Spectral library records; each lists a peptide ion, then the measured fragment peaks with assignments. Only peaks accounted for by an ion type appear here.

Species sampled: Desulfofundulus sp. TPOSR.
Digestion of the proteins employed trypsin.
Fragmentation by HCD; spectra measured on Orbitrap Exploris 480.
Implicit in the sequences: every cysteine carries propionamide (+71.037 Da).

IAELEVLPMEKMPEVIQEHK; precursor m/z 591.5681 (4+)
1367.70 (9%) [y(11)]
1110.57 (17%) [y(9)]
979.52 (64%) [y(8)]
904.48 (15%) [y(15)^2]
882.46 (11%) [y(7)]
854.95 (18%) [y(14)^2]
798.40 (100%) [y(13)^2]
753.42 (16%) [y(6)]
749.88 (11%) [y(12)^2]
684.36 (11%) [y(11)^2]
655.37 (23%) [b(6)]
654.36 (13%) [y(5)]
617.28 (15%) [PMEKM internal]
556.30 (21%) [b(5)]
541.27 (10%) [y(4)]
532.61 (41%) [y(13)^3]
490.27 (10%) [y(8)^2]
486.24 (19%) [PMEK internal]
443.22 (8%) [AELE internal]
427.26 (8%) [b(4)]
358.15 (15%) [PME internal]
342.20 (16%) [LEV internal]
314.17 (26%) [b(3)]
284.17 (13%) [y(2)]
243.13 (21%) [EL internal]
225.13 (8%) [EL-H2O internal]
215.14 (23%) [EL-CO internal]
201.09 (14%) [AE internal]
185.13 (36%) [b(2)]
157.13 (30%) [a(2)]
129.10 (27%) [y(1)-H2O]
104.05 (13%) [imm. M]
102.06 (18%) [imm. E]
Assignment confidence: firm, 99%

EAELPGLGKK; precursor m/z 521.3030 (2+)
841.52 (18%) [y(8)]
712.48 (18%) [y(7)]
599.39 (100%) [y(6)]
512.30 (16%) [parent-H2O^2]
502.34 (11%) [y(5)]
453.28 (10%) [PGLGK internal]
397.21 (5%) [ELPG internal]
332.23 (6%) [y(3)]
330.13 (13%) [b(3)]
312.12 (20%) [b(3)-H2O]
300.20 (5%) [y(6)^2]
201.09 (13%) [b(2)]
183.08 (16%) [b(2)-H2O]
173.09 (15%) [a(2)]
171.11 (4%) [GL internal]
155.08 (8%) [PG internal]
147.11 (17%) [y(1)]
143.12 (5%) [GL-CO internal]
130.09 (8%) [y(1)-NH3]
129.10 (52%) [y(1)-H2O]
102.06 (12%) [a(1)]
Assignment confidence: firm, 99%

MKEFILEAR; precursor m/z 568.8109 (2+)
1005.58 (9%) [y(8)]
877.48 (100%) [y(7)]
859.48 (6%) [y(7)-H2O]
748.44 (49%) [y(6)]
649.34 (3%) [b(5)]
601.37 (18%) [y(5)]
560.30 (3%) [parent-NH3^2]
536.26 (4%) [b(4)]
518.30 (2%) [KEFI internal]
503.29 (20%) [y(8)^2]
494.78 (3%) [y(8)-NH3^2]
494.29 (1%) [y(8)-H2O^2]
488.29 (17%) [y(4)]
405.22 (2%) [KEF internal]
390.20 (3%) [EFI internal]
389.19 (17%) [b(3)]
375.20 (5%) [y(3)]
371.18 (2%) [b(3)-H2O]
358.17 (2%) [y(3)-NH3]
277.12 (1%) [EF internal]
260.14 (12%) [b(2)]
258.14 (2%) [KE internal]
246.16 (14%) [y(2)]
243.12 (2%) [b(2)-NH3]
240.14 (3%) [KE-H2O internal]
175.12 (7%) [y(1)]
120.08 (7%) [imm. F]
104.05 (11%) [imm. M]
102.06 (1%) [imm. E]
Assignment confidence: firm, 99%

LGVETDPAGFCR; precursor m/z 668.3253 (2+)
1222.56 (7%) [y(11)]
1066.47 (25%) [y(9)]
1048.46 (5%) [y(9)-H2O]
937.42 (28%) [y(8)]
836.38 (19%) [y(7)]
721.35 (100%) [y(6)]
704.33 (3%) [y(6)-NH3]
659.32 (2%) [parent-H2O^2]
624.30 (5%) [y(5)]
615.30 (4%) [b(6)]
602.78 (2%) [y(11)-H2O^2]
597.29 (3%) [b(6)-H2O]
574.26 (2%) [y(10)-H2O^2]
553.26 (10%) [y(4)]
500.27 (1%) [b(5)]
496.24 (3%) [y(3)]
482.26 (2%) [b(5)-H2O]
445.20 (2%) [VETD internal]
399.23 (5%) [b(4)]
387.19 (1%) [GVET internal]
371.23 (4%) [a(4)]
361.18 (6%) [y(6)^2]
349.17 (4%) [y(2)]
346.13 (2%) [ETD internal]
328.11 (3%) [ETD-H2O internal]
286.14 (5%) [GVE internal]
270.18 (10%) [b(3)]
229.12 (7%) [VE internal]
226.12 (1%) [PAG internal]
213.09 (2%) [DP internal]
201.12 (3%) [VE-CO internal]
175.12 (4%) [y(1)]
171.11 (9%) [b(2)]
157.10 (5%) [GV internal]
143.12 (3%) [a(2)]
129.10 (8%) [GV-CO internal]
102.06 (1%) [imm. E]
Assignment confidence: firm, 99%